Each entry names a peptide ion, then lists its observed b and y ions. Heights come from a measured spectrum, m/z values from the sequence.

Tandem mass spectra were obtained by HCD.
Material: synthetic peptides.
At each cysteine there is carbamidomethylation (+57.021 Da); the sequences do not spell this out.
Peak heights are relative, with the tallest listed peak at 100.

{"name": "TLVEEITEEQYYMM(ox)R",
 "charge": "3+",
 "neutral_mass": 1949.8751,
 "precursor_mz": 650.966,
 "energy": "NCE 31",
 "peaks": {"175.119": [100.0, "y1"], "215.139": [37.4, "b2"], "308.633": [2.4, "y4++"], "314.207": [12.7, "b3"], "322.154": [6.4, "y2"], "443.250": [6.9, "b4"], "453.195": [27.0, "y3"], "572.293": [10.9, "b5"], "583.236": [1.9, "y8++"], "616.258": [36.9, "y4"], "685.377": [2.3, "b6"], "690.302": [0.7, "y10++"], "779.321": [9.4, "y5"], "907.380": [13.8, "y6"], "915.467": [4.0, "b8"], "1036.423": [2.3, "y7"], "1165.465": [9.9, "y8"], "1266.513": [2.2, "y9"], "1335.631": [0.4, "b11"], "1508.640": [0.8, "y11"], "1629.735": [0.5, "b13"]}}

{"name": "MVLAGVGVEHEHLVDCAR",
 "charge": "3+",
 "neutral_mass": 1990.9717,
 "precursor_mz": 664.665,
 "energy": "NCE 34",
 "peaks": {"175.119": [19.2, "y1"], "231.116": [89.3, "b2"], "246.156": [3.2, "y2"], "344.200": [23.8, "b3"], "406.187": [43.9, "y3"], "415.237": [3.4, "b4"], "435.716": [2.5, "y7++"], "472.259": [4.2, "b5"], "500.237": [1.3, "y8++"], "521.214": [21.7, "y4"], "568.767": [26.4, "y9++"], "620.282": [27.9, "y5"], "633.288": [16.2, "y10++"], "682.822": [11.1, "y11++"], "711.333": [74.2, "y12++"], "733.366": [29.7, "y6"], "760.867": [21.7, "y13++"], "789.378": [100.0, "y14++"], "824.897": [93.0, "y15++"], "870.425": [59.1, "y7"], "881.439": [81.8, "y16++"], "930.973": [10.0, "y17++"], "999.468": [38.8, "y8"], "1136.527": [36.8, "y9"], "1265.569": [25.8, "y10"], "1364.638": [3.7, "y11"], "1421.659": [16.4, "y12"], "1577.749": [1.4, "y14"], "1648.786": [1.1, "y15"]}}

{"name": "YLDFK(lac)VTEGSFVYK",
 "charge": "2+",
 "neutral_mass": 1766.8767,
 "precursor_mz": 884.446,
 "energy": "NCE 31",
 "peaks": {"147.113": [47.0, "y1"], "277.155": [50.7, "b2"], "310.176": [55.8, "y2"], "392.182": [100.0, "b3"], "409.245": [7.0, "y3"], "539.250": [25.8, "b4"], "556.313": [19.7, "y4"], "563.277": [11.4, "b9++"], "615.324": [7.1, "y10++"], "643.345": [6.0, "y5"], "680.327": [1.6, "b11++"], "700.366": [45.7, "y6"], "739.366": [16.8, "b5"], "746.372": [0.6, "y12++"], "811.393": [21.3, "b13++"], "829.409": [19.5, "y7"], "838.435": [0.5, "b6"], "930.457": [66.7, "y8"], "1029.525": [72.2, "y9"], "1068.525": [1.2, "b8"], "1229.641": [30.6, "y10"], "1376.710": [13.2, "y11"], "1491.737": [12.9, "y12"]}}

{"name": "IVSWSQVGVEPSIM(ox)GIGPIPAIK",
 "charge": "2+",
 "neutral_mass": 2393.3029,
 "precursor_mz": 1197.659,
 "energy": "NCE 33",
 "peaks": {"147.113": [10.8, "y1"], "213.160": [24.1, "b2"], "260.197": [9.2, "y2"], "300.192": [15.4, "b3"], "428.287": [100.0, "y4"], "638.424": [19.8, "y6"], "695.445": [49.0, "y7"], "865.551": [24.8, "y9"], "1309.755": [10.6, "y13"], "1594.887": [13.5, "y16"]}}

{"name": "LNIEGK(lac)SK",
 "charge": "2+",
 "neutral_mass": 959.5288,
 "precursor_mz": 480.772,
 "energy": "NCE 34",
 "peaks": {"147.113": [29.6, "y1"], "228.134": [95.0, "b2"], "234.145": [51.3, "y2"], "341.218": [5.5, "b3"], "367.208": [5.8, "y6++"], "434.261": [12.7, "y3"], "491.282": [100.0, "y4"], "620.325": [92.7, "y5"], "733.409": [82.2, "y6"], "847.452": [40.8, "y7"]}}

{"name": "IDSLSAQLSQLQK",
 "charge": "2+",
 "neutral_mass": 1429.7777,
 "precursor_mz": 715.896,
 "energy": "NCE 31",
 "peaks": {"147.113": [23.7, "y1"], "229.118": [74.2, "b2"], "275.171": [18.1, "y2"], "316.150": [85.3, "b3"], "388.255": [27.6, "y3"], "422.748": [1.5, "y7++"], "429.234": [7.5, "b4"], "501.783": [1.6, "y9++"], "516.314": [21.9, "y4"], "558.325": [1.5, "y10++"], "587.304": [4.8, "b6"], "601.841": [0.3, "y11++"], "603.346": [70.7, "y5"], "659.354": [0.6, "y12++"], "716.430": [94.2, "y6"], "828.446": [9.1, "b8"], "844.489": [38.6, "y7"], "915.526": [50.0, "y8"], "1002.558": [100.0, "y9"], "1043.537": [1.5, "b10"], "1115.642": [12.0, "y10"], "1156.621": [1.1, "b11"], "1202.674": [22.1, "y11"], "1284.679": [0.2, "b12"], "1317.701": [15.8, "y12"]}}

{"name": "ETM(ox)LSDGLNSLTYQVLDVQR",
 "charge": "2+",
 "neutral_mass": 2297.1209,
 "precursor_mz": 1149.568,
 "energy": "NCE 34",
 "peaks": {"175.119": [100.0, "y1"], "378.133": [19.0, "b3"], "402.246": [55.8, "y3"], "517.273": [24.6, "y4"], "729.425": [17.9, "y6"], "857.484": [18.1, "y7"], "1020.547": [37.1, "y8"], "1121.595": [32.2, "y9"], "1435.754": [41.8, "y12"]}}

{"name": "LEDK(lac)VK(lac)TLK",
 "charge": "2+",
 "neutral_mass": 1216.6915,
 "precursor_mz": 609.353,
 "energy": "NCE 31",
 "peaks": {"147.113": [42.3, "y1"], "243.134": [45.9, "b2"], "260.197": [20.4, "y2"], "329.176": [2.6, "b5++"], "358.161": [11.0, "b3"], "361.245": [31.3, "y3"], "429.234": [5.9, "b6++"], "430.776": [7.8, "y6++"], "488.290": [7.2, "y7++"], "552.811": [0.4, "y8++"], "558.277": [9.7, "b4"], "561.361": [50.5, "y4"], "657.345": [10.4, "b5"], "660.429": [35.8, "y5"], "857.461": [0.7, "b6"], "860.545": [17.3, "y6"], "958.509": [12.9, "b7"], "975.572": [100.0, "y7"], "1071.593": [0.5, "b8"], "1104.615": [23.8, "y8"]}}

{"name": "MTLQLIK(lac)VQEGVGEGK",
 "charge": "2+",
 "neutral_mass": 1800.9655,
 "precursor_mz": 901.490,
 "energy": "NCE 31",
 "peaks": {"147.113": [4.6, "y1"], "204.134": [3.9, "y2"], "233.095": [3.3, "b2"], "333.177": [0.3, "y3"], "346.180": [3.1, "b3"], "390.198": [7.5, "y4"], "474.238": [6.5, "b4"], "489.267": [1.4, "y5"], "546.288": [2.4, "y6"], "551.791": [0.5, "y10++"], "587.322": [2.7, "b5"], "608.333": [0.4, "y11++"], "675.331": [4.3, "y7"], "700.406": [0.5, "b6"], "706.895": [0.2, "b12++"], "735.405": [0.5, "b13++"], "803.389": [3.7, "y8"], "902.458": [100.0, "y9"], "999.591": [0.5, "b8"], "1102.574": [8.1, "y10"], "1127.649": [1.6, "b9"], "1215.658": [4.5, "y11"], "1328.742": [2.9, "y12"], "1412.782": [1.0, "b12"], "1456.801": [1.0, "y13"]}}

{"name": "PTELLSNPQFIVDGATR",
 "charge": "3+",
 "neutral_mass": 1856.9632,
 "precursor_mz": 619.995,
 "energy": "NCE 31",
 "peaks": {"175.119": [22.6, "y1"], "199.108": [16.2, "b2"], "276.167": [6.8, "y2"], "309.664": [2.8, "y6++"], "328.150": [27.7, "b3"], "347.204": [2.2, "y3"], "366.206": [0.3, "y7++"], "404.225": [74.2, "y4"], "441.234": [45.2, "b4"], "519.252": [69.2, "y5"], "552.296": [17.0, "y10++"], "554.318": [25.4, "b5"], "609.317": [6.1, "y11++"], "618.321": [100.0, "y6"], "641.350": [18.1, "b6"], "709.375": [2.5, "y13++"], "731.405": [93.1, "y7"], "755.393": [36.8, "b7"], "830.439": [0.2, "y15++"], "852.446": [2.1, "b8"], "878.473": [93.6, "y8"], "980.505": [13.9, "b9"], "1006.532": [11.7, "y9"], "1103.584": [5.4, "y10"], "1127.573": [4.0, "b10"], "1217.627": [1.3, "y11"], "1240.657": [0.2, "b11"]}}